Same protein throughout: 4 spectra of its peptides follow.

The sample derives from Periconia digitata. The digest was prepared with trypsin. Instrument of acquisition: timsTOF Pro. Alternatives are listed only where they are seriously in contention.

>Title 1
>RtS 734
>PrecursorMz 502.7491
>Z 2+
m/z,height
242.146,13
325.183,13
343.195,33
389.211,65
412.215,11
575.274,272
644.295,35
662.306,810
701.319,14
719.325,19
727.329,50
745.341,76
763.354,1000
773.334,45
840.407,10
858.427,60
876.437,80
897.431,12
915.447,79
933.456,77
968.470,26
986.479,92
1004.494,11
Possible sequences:
  AGLTSADVDR (very high, 99%)
Interpreted peaks:
m/z 242.146: b3+
m/z 325.183: b4-H2O+
m/z 343.195: b4+
m/z 389.211: y3+
m/z 412.215: b5-H2O+
m/z 575.274: y5+
m/z 644.295: y6-H2O+
m/z 662.306: y6+
m/z 745.341: y7-H2O+
m/z 763.354: y7+
m/z 858.427: y8-H2O+
m/z 876.437: y8+
m/z 915.447: y9-H2O+
m/z 933.456: y9+
m/z 1004.494: prec+

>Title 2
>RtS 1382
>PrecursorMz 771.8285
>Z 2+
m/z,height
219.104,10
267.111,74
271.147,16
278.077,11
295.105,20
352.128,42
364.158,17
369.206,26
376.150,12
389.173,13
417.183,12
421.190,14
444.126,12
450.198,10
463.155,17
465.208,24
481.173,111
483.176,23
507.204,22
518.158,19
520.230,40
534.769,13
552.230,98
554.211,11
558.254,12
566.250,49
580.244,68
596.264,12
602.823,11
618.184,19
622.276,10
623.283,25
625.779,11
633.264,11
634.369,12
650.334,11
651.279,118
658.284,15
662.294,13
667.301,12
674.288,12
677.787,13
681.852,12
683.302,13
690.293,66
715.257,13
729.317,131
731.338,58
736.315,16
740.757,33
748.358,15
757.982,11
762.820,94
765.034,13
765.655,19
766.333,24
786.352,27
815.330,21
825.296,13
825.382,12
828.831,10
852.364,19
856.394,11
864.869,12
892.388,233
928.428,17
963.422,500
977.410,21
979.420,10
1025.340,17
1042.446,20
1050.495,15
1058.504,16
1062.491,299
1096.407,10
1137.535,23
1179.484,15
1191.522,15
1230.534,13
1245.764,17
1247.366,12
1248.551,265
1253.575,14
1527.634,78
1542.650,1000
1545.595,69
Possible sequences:
  YMGEVAYYTTGC[Carbamidomethyl]K (very high, 99%)
Interpreted peaks:
m/z 267.111: a2+
m/z 295.105: b2+
m/z 352.128: b3+
m/z 364.158: y3+
m/z 463.155: b4-H2O+
m/z 465.208: y4+
m/z 481.173: b4+
m/z 566.250: y5+
m/z 580.244: b5+
m/z 596.264: y10++
m/z 623.283: a6+
m/z 633.264: b6-H2O+
m/z 651.279: b6+
m/z 690.293: y12++
m/z 729.317: y6+
m/z 762.820: prec-H2O++
m/z 892.388: y7+
m/z 963.422: y8+
m/z 977.410: b8+
m/z 1062.491: y9+
m/z 1179.484: b10+
m/z 1191.522: y10+
m/z 1230.534: y11-H2O+
m/z 1248.551: y11+
m/z 1542.650: prec+

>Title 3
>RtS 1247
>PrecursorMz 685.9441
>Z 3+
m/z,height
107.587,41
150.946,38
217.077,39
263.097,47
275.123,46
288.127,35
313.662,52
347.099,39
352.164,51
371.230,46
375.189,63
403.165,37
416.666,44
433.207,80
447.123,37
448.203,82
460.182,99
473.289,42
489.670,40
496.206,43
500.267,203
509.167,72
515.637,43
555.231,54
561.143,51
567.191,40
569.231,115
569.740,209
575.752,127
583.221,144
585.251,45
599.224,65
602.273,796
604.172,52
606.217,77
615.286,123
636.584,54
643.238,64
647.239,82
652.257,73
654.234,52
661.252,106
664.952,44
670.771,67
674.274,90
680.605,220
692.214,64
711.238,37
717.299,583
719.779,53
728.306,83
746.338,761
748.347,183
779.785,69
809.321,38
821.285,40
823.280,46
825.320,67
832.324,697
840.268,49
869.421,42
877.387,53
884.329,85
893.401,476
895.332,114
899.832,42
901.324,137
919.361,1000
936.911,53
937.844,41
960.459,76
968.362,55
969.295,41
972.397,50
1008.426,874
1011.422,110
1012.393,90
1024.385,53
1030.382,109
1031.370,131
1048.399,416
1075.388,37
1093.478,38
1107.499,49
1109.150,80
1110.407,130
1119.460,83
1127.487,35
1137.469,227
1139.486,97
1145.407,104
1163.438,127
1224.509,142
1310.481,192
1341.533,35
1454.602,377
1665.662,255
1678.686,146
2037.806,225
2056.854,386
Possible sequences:
  LKEEDMFDESDDPDNEK (very high, 99%)
Interpreted peaks:
m/z 371.230: b3+
m/z 416.666: y7++
m/z 460.182: y8++
m/z 496.206: b8-NH3++
m/z 500.267: b4+
m/z 509.167: int(DMFD)
m/z 585.251: y5-NH3+
m/z 602.273: y5+
m/z 647.239: y11-NH3++
m/z 717.299: y6+
m/z 746.338: b6+
m/z 832.324: y7+
m/z 893.401: b7+
m/z 919.361: y8+
m/z 1008.426: b8+
m/z 1030.382: y9-H2O+
m/z 1031.370: y9-NH3+
m/z 1048.399: y9+
m/z 1119.460: b9-H2O+
m/z 1137.469: b9+
m/z 1145.407: y10-H2O+
m/z 1224.509: b10+
m/z 1310.481: y11+

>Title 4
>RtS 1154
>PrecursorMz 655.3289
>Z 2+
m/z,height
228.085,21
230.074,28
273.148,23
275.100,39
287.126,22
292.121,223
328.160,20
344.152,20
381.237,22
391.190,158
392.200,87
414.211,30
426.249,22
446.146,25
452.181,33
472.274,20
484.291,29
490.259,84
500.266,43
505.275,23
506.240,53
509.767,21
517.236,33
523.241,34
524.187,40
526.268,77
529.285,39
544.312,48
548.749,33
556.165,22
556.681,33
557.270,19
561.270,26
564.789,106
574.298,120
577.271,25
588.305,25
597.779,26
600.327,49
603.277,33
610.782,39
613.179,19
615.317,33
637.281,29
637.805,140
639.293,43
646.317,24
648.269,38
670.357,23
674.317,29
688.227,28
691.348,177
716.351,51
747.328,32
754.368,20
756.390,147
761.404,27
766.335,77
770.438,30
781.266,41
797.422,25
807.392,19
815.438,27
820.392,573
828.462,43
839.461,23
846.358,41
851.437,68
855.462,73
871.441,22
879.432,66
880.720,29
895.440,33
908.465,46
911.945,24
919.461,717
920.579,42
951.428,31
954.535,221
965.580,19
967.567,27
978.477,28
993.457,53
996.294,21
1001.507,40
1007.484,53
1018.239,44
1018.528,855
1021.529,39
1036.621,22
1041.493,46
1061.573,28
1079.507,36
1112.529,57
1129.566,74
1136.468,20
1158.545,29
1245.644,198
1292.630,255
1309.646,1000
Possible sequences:
  YQVVEM[Oxidation]LQQR (very high, 99%)
Interpreted peaks:
m/z 275.100: b2-NH3+
m/z 292.121: b2+
m/z 391.190: b3+
m/z 414.211: y3-NH3+
m/z 490.259: b4+
m/z 509.767: y8++
m/z 517.236: int(M[Oxidation]LQQ)
m/z 544.312: y4+
m/z 564.789: y9-H2O++
m/z 646.317: prec-H2O++
m/z 674.317: y5-NH3+
m/z 691.348: y5+
m/z 756.390: y6-CH4SO+
m/z 766.335: b6+
m/z 820.392: y6+
m/z 855.462: y7-CH4SO+
m/z 879.432: b7+
m/z 919.461: y7+
m/z 954.535: y8-CH4SO+
m/z 1001.507: y8-NH3+
m/z 1007.484: b8+
m/z 1018.528: y8+
m/z 1129.566: y9-NH3+
m/z 1309.646: prec+

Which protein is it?
Plasma membrane ATPase (PDIGIT_LOCUS4221, A0A9W4U9B9).

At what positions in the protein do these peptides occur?
AGLTSADVDR (94-103), LKEEDMFDESDDPDNEK (240-256), YMGEVAYYTTGCK (290-302), YQVVEMLQQR (668-677).

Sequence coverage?
50 of 998 residues, which is 5%.